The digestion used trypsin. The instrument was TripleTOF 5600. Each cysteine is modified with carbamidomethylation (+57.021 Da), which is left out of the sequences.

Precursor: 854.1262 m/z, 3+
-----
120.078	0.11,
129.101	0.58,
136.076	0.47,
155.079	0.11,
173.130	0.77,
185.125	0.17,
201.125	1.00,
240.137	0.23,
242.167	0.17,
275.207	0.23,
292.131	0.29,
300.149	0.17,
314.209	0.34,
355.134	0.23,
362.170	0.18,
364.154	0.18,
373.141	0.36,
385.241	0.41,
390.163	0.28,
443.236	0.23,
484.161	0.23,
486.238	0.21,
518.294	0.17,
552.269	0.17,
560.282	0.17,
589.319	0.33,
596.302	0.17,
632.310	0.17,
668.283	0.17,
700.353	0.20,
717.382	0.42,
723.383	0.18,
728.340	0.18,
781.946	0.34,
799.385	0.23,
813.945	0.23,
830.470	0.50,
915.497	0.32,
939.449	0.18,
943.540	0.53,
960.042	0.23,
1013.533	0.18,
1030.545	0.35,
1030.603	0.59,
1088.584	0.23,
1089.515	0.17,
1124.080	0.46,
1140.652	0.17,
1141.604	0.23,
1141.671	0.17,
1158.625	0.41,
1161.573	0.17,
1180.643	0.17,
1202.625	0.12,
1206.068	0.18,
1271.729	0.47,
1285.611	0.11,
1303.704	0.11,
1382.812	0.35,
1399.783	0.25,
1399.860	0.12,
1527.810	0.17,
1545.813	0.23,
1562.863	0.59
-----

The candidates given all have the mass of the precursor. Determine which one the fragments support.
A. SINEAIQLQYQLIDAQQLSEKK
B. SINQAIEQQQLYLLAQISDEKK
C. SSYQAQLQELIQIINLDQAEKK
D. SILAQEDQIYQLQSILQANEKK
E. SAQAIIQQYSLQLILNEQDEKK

D.

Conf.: firm
Interpreted peaks:
mz,ion
129.101,y_1-H2O
136.076,imm. Y
173.130,a_2
201.125,b_2
275.207,y_2
292.131,YQ internal
314.209,b_3
385.241,b_4
518.294,y_4
589.319,y_5
700.353,y_6-NH3
717.382,y_6
781.946,y_13++
830.470,y_7
943.540,y_8
1030.603,y_9
1088.584,y_18++
1124.080,y_19++
1140.652,y_10-H2O
1141.604,y_10-NH3
1158.625,y_10
1161.573,b_10
1180.643,y_20++
1271.729,y_11
1399.783,y_12
1545.813,y_13-NH3
1562.863,y_13